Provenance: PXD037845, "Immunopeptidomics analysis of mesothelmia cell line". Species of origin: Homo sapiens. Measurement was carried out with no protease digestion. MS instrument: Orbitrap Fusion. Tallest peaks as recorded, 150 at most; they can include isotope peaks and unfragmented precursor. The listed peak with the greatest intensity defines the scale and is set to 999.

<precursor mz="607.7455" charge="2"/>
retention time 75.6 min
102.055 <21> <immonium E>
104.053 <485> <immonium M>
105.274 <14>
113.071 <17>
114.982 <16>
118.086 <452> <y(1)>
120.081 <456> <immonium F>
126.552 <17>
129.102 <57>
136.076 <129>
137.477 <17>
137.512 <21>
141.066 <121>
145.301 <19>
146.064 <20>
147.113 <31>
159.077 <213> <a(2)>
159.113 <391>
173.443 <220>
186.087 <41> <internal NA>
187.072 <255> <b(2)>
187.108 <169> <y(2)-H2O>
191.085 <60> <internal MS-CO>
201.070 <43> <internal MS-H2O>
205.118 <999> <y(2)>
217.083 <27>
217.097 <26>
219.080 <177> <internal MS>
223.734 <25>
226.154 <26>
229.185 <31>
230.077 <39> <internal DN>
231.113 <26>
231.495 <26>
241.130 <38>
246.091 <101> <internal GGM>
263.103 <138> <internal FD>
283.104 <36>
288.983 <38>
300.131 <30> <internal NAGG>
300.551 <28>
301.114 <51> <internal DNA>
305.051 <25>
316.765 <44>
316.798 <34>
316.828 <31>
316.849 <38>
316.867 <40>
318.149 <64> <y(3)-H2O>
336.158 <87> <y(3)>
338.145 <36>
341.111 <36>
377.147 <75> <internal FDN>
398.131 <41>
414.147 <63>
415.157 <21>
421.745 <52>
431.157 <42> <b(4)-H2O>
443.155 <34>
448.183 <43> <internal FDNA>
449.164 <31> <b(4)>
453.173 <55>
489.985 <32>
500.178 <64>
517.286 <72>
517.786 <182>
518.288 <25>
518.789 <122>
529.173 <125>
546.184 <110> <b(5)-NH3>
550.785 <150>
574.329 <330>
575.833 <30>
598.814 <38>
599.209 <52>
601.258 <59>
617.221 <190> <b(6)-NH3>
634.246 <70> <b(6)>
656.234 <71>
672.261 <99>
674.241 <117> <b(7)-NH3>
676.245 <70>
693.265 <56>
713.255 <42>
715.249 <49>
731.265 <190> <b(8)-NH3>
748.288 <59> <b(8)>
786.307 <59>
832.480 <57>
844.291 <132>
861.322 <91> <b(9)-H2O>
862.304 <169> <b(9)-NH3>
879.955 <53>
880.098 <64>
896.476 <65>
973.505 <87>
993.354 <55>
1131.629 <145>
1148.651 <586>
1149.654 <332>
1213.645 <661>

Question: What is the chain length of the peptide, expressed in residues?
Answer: 12 residues long.

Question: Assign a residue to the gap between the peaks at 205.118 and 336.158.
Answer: The spacing comes out at 131.040. That corresponds to methionine (M), residue mass 131.040.

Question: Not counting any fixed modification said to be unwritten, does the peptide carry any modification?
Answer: The answer is no.

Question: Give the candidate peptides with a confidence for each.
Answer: GEFDNAGGMMSV, 99%